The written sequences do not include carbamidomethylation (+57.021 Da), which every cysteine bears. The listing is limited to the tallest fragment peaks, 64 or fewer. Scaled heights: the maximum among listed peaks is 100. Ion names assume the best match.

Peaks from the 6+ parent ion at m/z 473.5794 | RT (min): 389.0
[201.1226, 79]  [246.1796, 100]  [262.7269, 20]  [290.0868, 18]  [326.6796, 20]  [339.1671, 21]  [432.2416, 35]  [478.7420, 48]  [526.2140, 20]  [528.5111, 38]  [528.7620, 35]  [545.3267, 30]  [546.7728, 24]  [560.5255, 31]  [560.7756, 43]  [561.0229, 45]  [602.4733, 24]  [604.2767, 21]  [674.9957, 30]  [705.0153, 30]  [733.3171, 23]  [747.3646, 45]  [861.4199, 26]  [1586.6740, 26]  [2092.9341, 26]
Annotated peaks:
m/z 604.2767: y4
m/z 733.3171: y5
m/z 861.4199: y6
m/z 201.1226: b2
m/z 478.7420: y7-H2O++
Peptide: SLVANLGAAEHYKEEHLLKEENWR
Assignment confidence: 0.60

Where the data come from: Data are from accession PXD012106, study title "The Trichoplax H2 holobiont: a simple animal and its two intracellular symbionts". The biological material was derived from Trichoplax sp. H2. Experimental condition: material: whole animals. Digested with trypsin. Fragmentation was carried out by HCD, with Q Exactive as the instrument.